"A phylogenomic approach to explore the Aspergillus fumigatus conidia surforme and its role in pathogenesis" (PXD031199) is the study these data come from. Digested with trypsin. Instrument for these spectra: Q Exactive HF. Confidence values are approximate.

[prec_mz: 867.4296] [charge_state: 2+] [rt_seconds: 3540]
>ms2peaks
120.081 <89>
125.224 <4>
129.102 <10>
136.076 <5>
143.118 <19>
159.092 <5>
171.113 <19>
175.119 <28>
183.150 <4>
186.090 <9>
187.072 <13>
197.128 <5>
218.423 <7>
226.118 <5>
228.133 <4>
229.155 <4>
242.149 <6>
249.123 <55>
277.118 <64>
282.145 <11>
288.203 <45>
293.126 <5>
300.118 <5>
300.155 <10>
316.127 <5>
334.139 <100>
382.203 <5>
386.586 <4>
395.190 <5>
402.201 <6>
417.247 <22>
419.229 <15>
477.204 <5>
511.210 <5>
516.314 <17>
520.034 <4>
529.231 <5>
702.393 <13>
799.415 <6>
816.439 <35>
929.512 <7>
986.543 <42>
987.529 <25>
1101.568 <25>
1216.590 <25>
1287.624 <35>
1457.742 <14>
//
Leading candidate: FEGLADDGINWVEIR
Assignment confidence: 99%
PTMs: none | Formula: C78H116N20O25 | Calculated monoisotopic mass: 1732.8420 Da | Error: +1.5 ppm | Explained intensity: 83% | Specificity: one end was not made by the enzyme | Order not fixed by the main ion series: F1-E2
What each peak is:
* 120.081 = immonium F
* 143.118 = internal GL-CO
* 159.092 = immonium W
* 171.113 = internal GL
* 175.119 = y1
* 187.072 = internal EG
* 228.133 = internal IN
* 242.149 = internal GLA
* 249.123 = a2
* 277.118 = b2
* 282.145 = internal EGL-H2O
* 288.203 = y2
* 300.155 = internal EGL
* 316.127 = b3-H2O
* 334.139 = b3
* 417.247 = y3
* 516.314 = y4
* 702.393 = y5
* 799.415 = y6-NH3
* 816.439 = y6
* 929.512 = y7
* 986.543 = y8
* 1101.568 = y9
* 1216.590 = y10
* 1287.624 = y11
* 1457.742 = y13